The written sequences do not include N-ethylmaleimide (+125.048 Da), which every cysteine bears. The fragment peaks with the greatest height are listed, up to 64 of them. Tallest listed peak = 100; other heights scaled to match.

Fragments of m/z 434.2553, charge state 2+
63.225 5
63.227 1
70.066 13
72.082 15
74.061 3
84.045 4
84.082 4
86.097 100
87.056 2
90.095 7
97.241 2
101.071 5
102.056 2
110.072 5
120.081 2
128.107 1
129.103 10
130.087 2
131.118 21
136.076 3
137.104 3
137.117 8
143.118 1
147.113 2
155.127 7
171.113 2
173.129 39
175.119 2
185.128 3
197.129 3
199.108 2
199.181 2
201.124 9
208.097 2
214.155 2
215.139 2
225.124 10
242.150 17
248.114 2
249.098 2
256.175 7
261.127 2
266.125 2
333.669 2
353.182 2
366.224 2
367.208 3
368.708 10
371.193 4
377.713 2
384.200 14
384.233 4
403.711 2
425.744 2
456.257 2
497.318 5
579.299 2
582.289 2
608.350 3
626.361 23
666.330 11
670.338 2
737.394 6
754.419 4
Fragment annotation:
- L/I immonium, 86.097
- y5, 626.361
- b2, 242.150
- b2-17, 225.124
- y6-18^2, 368.708
- y1-18, 137.117
- y2, 256.175
- y1, 155.127
- y6-17, 737.394
- y4, 497.318
- Q immonium, 101.071
- y3, 384.233
- y6, 754.419
- b3, 371.193
- E-18 immonium, 84.045
- y5-18, 608.350
- y3-17, 367.208
- T immonium, 74.061
- y6^2, 377.713
- y3-18, 366.224
- a2, 214.155
- b3-18, 353.182
- E immonium, 102.056
- prec-17^2, 425.744
Putative peptide: LQEIQTK[+8.0142] - 0.99
Mass error: +0.9 ppm | Bond coverage: 6 of 6 | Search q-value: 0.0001 | Protein: LD47970p (anon-WO0172774.58, Q9VTZ7) | Location: 354-360 | Organism: Drosophila melanogaster | Measured neutral mass: 866.496 Da

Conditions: Sample from Drosophila melanogaster. Sample conditions: strain: S2R+; material: cells; silac mix: Hakai knockdown (heavy) vs lacZ control knockdown (light), forward. Cleavage enzyme: trypsin. Acquisition: HCD on Q Exactive Plus.